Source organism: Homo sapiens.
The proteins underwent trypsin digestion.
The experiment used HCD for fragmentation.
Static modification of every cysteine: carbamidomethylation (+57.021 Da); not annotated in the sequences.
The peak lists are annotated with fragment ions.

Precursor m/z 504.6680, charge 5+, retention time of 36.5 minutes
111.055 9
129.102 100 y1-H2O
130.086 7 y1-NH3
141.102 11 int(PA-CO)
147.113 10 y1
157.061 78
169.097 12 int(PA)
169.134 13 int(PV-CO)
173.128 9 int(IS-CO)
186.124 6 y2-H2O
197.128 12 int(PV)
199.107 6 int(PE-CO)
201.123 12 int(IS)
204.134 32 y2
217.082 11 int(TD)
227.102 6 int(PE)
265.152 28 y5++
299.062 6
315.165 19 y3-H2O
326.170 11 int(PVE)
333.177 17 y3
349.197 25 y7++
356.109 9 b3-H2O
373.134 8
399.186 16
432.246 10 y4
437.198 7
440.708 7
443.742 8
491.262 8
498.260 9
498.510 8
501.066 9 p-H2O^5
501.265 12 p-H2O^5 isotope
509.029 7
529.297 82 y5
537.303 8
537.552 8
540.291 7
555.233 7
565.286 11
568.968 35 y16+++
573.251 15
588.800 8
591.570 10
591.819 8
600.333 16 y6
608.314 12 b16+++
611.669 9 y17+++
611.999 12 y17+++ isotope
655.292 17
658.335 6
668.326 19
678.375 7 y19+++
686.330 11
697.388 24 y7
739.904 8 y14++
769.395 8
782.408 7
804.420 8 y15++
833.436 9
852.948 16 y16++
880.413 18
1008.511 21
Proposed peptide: (ac)-DTDISIKPEGVREPDKPAPVEGK [fairly high]
PTMs: acetylation on the N-terminus
Precursor error: +4.8 ppm
Share of listed intensity explained: 63%
Protein match: Reticulon-1 (RTN1, Q16799)
Location: 226-248
Organism: Homo sapiens
Order not fixed by the main ion series: D1-I4, S5-I6, G10-K16